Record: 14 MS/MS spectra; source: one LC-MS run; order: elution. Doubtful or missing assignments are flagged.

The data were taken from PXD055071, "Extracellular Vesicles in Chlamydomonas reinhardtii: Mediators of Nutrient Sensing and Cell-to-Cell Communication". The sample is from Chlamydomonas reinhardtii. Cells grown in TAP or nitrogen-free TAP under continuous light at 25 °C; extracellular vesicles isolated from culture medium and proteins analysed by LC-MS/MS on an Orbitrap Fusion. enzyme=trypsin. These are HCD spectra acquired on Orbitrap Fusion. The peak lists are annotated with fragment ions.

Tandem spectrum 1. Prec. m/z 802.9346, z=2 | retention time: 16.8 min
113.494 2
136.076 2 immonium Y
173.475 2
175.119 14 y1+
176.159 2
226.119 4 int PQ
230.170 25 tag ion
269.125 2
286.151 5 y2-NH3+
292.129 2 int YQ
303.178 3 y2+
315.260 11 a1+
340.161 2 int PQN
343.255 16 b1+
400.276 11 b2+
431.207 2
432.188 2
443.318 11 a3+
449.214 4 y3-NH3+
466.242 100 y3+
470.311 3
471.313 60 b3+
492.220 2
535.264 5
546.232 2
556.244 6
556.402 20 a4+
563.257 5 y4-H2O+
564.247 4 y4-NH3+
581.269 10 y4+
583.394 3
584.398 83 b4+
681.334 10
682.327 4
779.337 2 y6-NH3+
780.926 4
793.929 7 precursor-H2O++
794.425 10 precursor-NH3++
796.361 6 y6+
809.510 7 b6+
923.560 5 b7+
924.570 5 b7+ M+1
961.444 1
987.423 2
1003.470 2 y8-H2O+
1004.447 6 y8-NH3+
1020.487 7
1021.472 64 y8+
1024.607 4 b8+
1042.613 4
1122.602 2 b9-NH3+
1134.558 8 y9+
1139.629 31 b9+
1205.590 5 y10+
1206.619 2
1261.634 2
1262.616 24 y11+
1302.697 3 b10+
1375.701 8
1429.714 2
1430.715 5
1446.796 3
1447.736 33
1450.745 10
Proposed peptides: {"(tmt)-LGAIPQNTN(deam)YQR": "99%"}

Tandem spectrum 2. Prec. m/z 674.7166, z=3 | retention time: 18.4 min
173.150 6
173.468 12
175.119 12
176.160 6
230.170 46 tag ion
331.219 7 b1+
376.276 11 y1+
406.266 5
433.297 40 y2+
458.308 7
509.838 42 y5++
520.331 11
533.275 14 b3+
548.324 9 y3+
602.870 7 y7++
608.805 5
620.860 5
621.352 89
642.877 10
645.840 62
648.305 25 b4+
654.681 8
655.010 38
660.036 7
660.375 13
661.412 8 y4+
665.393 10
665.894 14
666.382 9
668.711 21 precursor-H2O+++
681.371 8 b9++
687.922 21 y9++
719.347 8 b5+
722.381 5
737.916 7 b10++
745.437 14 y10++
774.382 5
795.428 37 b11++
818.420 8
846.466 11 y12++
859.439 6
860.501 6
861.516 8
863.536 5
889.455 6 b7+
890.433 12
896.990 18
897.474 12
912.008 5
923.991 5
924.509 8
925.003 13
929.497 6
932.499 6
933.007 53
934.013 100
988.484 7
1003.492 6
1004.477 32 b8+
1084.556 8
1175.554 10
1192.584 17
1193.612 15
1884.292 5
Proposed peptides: {"(tmt)-TSDN(deam)AVADK(tmt)IDGK(tmt)": "99%"}

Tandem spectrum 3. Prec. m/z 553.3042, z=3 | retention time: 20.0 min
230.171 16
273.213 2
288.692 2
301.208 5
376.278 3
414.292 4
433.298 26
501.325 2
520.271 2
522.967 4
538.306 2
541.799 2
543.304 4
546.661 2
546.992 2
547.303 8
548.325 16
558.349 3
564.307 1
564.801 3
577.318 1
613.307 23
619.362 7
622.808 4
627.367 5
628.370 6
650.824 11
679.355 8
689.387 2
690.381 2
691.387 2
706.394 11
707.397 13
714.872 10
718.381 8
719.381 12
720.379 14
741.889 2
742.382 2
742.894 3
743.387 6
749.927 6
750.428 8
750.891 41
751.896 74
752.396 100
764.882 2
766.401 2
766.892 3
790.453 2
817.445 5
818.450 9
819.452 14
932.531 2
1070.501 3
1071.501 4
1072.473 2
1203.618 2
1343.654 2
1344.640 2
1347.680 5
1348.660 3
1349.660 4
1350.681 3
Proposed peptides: unassigned

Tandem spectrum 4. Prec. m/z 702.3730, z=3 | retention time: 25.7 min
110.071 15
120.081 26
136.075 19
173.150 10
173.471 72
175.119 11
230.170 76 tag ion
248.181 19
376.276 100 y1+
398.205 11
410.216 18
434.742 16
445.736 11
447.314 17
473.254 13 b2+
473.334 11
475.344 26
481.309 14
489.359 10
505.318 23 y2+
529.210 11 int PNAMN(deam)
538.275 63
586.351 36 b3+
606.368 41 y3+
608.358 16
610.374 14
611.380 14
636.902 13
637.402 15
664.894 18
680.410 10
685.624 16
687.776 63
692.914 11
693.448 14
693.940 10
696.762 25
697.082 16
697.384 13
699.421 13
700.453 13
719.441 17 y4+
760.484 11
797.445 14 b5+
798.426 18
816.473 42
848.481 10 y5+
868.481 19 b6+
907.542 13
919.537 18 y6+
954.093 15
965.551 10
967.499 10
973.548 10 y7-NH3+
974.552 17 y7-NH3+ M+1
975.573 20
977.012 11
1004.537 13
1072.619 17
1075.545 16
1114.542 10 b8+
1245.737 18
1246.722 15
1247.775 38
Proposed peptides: {"(tmt)-QDLPNAMN(deam)AAEITEK(tmt) via the M+1 peak": "90%"}

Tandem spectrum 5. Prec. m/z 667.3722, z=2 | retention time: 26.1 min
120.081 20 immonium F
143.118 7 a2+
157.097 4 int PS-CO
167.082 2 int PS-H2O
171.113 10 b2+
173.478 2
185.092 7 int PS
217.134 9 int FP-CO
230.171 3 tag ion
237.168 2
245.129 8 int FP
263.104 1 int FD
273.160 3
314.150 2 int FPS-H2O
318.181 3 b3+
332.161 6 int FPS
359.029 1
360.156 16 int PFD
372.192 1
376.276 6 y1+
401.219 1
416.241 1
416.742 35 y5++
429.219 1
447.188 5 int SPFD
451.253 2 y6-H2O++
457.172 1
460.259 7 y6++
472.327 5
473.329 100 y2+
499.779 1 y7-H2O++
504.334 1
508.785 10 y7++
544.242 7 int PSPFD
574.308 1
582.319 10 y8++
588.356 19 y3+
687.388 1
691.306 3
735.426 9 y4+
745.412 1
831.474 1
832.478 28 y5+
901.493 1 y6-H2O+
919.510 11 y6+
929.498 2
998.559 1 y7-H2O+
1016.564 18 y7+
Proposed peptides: {"AVFPSPFDPK(tmt)": "99%"}

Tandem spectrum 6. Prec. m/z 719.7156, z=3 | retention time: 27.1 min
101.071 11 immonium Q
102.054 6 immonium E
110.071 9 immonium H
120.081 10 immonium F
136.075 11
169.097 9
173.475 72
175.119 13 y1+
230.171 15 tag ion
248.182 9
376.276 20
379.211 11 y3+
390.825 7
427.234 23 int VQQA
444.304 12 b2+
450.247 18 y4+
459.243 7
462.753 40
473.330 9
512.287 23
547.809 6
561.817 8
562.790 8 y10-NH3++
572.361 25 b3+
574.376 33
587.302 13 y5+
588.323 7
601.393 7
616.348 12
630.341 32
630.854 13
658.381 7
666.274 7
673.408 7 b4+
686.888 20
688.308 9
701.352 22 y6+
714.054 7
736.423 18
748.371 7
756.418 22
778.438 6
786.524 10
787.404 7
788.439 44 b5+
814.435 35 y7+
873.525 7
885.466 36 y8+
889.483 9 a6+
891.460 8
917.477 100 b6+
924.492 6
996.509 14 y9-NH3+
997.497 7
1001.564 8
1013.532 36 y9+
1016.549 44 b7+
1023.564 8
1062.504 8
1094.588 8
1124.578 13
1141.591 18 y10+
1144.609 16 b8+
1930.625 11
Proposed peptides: {"(tmt)-TLQTN(deam)EVQQALNHAGFR": "99%"}

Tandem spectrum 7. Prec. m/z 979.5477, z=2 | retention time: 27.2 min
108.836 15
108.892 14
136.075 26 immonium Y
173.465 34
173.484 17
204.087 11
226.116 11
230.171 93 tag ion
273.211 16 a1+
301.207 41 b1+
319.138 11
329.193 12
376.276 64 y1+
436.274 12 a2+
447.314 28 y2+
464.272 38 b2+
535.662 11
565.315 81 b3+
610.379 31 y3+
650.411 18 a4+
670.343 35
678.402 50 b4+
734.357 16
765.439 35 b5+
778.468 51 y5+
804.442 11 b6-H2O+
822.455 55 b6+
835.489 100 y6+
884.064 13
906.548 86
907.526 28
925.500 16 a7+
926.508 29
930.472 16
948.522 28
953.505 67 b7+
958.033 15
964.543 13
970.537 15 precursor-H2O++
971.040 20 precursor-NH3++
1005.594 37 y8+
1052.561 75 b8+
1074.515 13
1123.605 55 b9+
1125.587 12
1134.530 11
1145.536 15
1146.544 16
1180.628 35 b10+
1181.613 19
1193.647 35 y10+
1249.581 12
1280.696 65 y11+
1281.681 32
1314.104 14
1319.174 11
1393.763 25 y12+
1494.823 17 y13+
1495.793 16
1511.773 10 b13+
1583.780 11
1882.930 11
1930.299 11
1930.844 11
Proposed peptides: {"(tmt)-AYTISGMVAGPAYAK(tmt)": "99%"}

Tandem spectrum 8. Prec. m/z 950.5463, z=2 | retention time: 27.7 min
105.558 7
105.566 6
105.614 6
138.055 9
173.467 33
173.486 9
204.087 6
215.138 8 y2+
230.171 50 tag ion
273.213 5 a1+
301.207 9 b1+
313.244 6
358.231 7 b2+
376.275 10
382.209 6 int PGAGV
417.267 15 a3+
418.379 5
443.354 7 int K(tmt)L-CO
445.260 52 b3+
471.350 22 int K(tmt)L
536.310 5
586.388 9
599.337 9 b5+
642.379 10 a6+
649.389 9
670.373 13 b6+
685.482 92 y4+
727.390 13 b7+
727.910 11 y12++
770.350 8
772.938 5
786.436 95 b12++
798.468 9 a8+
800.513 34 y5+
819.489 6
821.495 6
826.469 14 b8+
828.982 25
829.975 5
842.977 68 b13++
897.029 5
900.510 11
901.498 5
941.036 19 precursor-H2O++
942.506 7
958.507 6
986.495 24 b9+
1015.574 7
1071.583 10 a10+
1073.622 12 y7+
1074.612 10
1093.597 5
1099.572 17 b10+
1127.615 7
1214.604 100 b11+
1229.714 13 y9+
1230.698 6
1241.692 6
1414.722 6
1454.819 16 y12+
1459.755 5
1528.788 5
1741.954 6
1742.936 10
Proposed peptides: {"(tmt)-AGSPGAGVC(cam)IDK(tmt)LPV via the M+1 peak": "99%"}

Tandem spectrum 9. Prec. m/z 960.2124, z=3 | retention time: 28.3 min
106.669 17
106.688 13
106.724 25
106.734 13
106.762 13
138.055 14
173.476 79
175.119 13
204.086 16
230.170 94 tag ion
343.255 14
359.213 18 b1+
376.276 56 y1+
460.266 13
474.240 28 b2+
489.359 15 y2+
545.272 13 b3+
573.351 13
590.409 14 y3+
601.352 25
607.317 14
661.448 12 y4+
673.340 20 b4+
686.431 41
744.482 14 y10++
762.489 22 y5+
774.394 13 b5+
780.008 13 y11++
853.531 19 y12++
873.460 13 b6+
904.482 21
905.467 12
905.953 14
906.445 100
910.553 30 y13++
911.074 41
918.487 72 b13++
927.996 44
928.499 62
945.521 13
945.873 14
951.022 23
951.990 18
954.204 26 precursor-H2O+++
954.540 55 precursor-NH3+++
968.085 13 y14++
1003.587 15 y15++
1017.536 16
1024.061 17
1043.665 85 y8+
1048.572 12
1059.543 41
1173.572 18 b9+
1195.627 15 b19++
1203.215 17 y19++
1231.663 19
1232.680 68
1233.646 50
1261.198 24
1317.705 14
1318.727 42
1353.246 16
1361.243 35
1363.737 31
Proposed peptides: {"(tmt)-EDAQTVAN(deam)NFASK(tmt)PLATATIK(tmt)": "75%", "(tmt)-EDAQTVANN(deam)FASK(tmt)PLATATIK(tmt)": "20%"}
The fragments leave the site open.

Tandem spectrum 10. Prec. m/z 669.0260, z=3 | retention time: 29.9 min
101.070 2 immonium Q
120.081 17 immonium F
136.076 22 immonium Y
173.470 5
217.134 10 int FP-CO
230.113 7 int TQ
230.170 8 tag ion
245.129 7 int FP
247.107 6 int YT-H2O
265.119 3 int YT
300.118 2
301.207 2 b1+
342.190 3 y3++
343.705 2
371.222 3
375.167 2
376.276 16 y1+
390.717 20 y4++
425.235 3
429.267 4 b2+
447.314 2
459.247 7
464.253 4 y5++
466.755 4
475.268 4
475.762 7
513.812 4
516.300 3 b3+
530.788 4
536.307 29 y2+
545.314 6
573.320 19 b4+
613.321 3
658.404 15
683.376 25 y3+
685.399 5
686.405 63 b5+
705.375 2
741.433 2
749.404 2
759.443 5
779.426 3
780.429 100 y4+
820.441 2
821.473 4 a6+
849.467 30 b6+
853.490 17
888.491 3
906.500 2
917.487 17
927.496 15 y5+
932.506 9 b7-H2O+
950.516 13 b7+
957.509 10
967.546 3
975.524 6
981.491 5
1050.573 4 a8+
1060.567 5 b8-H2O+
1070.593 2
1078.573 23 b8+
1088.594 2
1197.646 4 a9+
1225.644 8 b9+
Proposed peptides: {"(tmt)-AQSGLYTQFPFC(cam)K(tmt)": "99%"}

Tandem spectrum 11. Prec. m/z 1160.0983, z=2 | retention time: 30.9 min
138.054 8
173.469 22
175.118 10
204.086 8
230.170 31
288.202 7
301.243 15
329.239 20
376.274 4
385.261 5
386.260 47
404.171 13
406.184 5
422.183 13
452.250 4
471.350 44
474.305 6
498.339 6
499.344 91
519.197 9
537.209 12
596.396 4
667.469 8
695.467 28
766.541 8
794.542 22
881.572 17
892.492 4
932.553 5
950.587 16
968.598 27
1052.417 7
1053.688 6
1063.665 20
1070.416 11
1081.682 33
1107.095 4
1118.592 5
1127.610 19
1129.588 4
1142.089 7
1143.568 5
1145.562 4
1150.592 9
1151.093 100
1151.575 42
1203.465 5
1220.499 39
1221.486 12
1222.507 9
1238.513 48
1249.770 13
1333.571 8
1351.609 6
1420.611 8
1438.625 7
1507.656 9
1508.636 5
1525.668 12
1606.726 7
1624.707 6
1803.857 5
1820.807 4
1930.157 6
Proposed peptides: no reliable match

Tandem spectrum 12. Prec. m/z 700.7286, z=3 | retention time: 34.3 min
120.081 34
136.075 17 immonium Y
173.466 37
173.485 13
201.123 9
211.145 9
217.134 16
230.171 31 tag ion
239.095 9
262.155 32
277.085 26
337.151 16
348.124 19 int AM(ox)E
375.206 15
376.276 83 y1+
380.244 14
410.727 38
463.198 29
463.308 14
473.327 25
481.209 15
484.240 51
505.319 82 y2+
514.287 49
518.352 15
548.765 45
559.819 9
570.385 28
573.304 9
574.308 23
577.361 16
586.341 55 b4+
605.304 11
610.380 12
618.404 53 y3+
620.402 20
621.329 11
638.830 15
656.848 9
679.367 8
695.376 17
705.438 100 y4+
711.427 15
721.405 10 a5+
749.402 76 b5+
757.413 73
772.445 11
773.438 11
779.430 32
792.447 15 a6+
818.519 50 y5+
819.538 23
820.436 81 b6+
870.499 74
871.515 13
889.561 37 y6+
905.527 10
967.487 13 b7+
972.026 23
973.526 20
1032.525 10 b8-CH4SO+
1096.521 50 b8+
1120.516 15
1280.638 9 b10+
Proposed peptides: {"(tmt)-GDALYAM(ox)ELALSLEK(tmt) via the M+2 peak": "90%"}

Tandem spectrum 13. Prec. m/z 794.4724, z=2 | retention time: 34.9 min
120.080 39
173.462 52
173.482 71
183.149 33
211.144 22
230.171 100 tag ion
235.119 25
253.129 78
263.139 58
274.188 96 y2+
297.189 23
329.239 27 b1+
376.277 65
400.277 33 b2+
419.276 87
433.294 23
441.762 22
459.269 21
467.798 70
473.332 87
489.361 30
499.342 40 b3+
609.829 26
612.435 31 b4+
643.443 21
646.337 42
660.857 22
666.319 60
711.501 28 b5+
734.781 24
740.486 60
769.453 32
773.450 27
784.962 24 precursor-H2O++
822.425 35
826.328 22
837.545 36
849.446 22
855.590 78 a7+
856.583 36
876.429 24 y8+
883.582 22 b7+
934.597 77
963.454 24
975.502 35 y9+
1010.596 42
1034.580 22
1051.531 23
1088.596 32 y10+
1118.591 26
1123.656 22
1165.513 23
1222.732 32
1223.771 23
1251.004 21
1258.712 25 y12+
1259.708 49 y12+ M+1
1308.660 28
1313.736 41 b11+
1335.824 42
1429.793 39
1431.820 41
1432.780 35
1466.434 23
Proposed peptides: {"(tmt)-VAVIVATVTDDVR via the M+1 peak": "99%"}

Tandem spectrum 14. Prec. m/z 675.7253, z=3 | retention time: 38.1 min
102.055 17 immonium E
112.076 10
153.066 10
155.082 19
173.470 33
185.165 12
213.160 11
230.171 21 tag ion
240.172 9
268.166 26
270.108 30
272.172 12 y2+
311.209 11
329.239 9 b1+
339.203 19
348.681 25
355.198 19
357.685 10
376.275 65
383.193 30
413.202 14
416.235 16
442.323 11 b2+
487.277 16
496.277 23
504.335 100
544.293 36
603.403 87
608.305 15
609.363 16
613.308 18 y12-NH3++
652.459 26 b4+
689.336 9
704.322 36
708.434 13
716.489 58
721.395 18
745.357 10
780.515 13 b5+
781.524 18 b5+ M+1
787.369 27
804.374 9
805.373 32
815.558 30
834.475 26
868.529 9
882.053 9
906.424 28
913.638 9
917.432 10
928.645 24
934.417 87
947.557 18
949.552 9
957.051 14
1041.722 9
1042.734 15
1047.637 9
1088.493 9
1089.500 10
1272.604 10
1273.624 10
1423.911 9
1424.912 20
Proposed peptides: {"(tmt)-VLPLQIAEALTGDAEPR via the M+3 peak": "50%"}